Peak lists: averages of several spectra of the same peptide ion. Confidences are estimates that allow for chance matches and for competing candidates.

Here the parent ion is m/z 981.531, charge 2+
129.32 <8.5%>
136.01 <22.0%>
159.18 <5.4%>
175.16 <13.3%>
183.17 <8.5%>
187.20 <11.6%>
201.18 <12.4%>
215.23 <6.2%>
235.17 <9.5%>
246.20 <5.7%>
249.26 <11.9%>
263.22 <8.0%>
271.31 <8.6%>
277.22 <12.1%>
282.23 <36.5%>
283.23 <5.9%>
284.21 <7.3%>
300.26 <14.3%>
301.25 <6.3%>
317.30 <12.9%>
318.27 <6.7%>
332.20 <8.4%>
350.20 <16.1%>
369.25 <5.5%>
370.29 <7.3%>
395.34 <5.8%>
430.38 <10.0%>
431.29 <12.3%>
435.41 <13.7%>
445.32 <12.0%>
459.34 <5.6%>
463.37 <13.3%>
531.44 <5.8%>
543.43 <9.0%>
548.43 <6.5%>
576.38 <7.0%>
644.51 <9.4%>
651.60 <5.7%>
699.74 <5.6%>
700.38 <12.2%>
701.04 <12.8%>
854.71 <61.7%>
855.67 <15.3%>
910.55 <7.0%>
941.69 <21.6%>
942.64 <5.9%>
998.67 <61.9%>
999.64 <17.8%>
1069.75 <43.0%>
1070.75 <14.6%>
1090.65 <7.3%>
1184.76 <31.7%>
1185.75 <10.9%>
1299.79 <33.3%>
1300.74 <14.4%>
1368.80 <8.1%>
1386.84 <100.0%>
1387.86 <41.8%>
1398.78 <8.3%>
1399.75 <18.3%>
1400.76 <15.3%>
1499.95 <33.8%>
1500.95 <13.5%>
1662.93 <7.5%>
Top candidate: LSVYLSDDAGSPLTLLAAR
Conf.: 99%
Modified residues: none
Share of listed intensity explained: 71%
Bond coverage: 16 of 18
Order taken from the database: L1-S2, P12-L13
Matched peaks:
175.16  y1
183.17  b2-H2O
201.18  b2
246.20  y2
282.23  b3-H2O
300.26  b3
317.30  y3
430.38  y4
435.41  a4
445.32  b4-H2O
463.37  b4
543.43  y5
548.43  a5
576.38  b5
644.51  y6
854.71  y8
855.67  y8+i
941.69  y9
942.64  y9+i
998.67  y10
999.64  y10+i
1069.75  y11
1070.75  y11+i
1090.65  b11-H2O
1184.76  y12
1185.75  y12+i
1299.79  y13
1368.80  y14-H2O
1386.84  y14
1387.86  y14+i
1499.95  y15
1500.95  y15+i
1662.93  y16

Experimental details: This sample is of Zea mays origin. Fragmentation: HCD. Low-resolution MS/MS; allow 0.5 m/z on fragment masses.